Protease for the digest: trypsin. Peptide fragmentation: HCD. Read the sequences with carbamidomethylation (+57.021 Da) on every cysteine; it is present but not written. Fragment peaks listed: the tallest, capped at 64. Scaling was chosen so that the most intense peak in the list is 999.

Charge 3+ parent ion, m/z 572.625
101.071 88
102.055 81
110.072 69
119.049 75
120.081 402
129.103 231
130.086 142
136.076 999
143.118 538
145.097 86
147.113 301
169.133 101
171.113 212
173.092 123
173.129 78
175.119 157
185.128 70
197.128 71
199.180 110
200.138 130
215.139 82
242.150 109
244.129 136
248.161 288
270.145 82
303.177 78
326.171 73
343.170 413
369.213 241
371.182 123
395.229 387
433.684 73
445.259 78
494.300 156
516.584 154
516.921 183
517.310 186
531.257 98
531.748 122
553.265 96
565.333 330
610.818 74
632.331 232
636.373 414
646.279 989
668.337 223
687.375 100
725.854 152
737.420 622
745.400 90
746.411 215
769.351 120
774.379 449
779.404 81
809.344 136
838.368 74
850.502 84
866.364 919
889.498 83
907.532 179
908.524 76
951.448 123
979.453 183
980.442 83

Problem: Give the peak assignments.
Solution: immonium F (120.081), y1-H2O (129.103), y1-NH3 (130.086), immonium Y (136.076), int. GL-CO (143.118), int. TA-CO (145.097), y1 (147.113), int. GL (171.113), int. TA (173.092), int. LT-H2O (197.128), int. LT (215.139), int. AAV (242.150), int. TAA (244.129), y2 (248.161), b3 (343.170), y7++ (369.213), y3 (395.229), b8++ (433.684), y9-H2O++ (445.259), y4 (494.300), b5 (531.257), b10-H2O++ (531.748), y5 (565.333), y6 (636.373), b6 (646.279), b14-H2O++ (725.854), y7 (737.420), b7 (809.344), a8 (838.368), y8 (850.502), b8 (866.364), y9 (907.532), a9 (951.448), b9 (979.453)

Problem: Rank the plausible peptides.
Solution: RAN[Deamidated]STDYGLTAAVFTK
Conf.: secure, 99%
Could also be: none found

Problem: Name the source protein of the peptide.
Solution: Retinaldehyde dehydrogenase 3 (ALDH1A3, P47895), residues 431 to 446.